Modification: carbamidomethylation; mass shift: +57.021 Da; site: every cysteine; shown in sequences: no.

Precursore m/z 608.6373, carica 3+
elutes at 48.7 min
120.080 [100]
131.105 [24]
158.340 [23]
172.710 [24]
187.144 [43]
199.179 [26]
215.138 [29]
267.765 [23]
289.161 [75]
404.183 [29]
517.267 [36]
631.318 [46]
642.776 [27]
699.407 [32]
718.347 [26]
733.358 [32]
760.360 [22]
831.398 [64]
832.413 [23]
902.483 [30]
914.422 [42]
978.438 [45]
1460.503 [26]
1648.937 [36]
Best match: ITSGLNLFM[Oxidation]AENIDNR, 0.99
Modified residues: oxidation on M9; Elemental formula: C77H126N22O27S; Monoisotopic mass: 1822.8883 Da; Backbone bonds with an ion: 10 of 15; Source protein: Protein sepa-1 (sepa-1, G5EC37); Species: Caenorhabditis elegans; Neutral mass: 1822.890 Da
Peak identities:
m/z 120.080: imm F
m/z 187.144: a2
m/z 215.138: b2
m/z 289.161: y2
m/z 404.183: y3
m/z 517.267: y4
m/z 631.318: y5
m/z 699.407: b7
m/z 733.358: y12(2+)
m/z 760.360: y6
m/z 831.398: y7
m/z 978.438: y8

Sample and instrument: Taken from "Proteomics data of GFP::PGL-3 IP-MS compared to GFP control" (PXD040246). The biological source of the sample is Caenorhabditis elegans. Recorded for this sample: material: embryos; treatment: heat stress (26 °C); extract: GFP-Trap immunoprecipitation. Enzymatic digestion was performed using trypsin. Fragmentation: HCD; instrument: Orbitrap Exploris 480.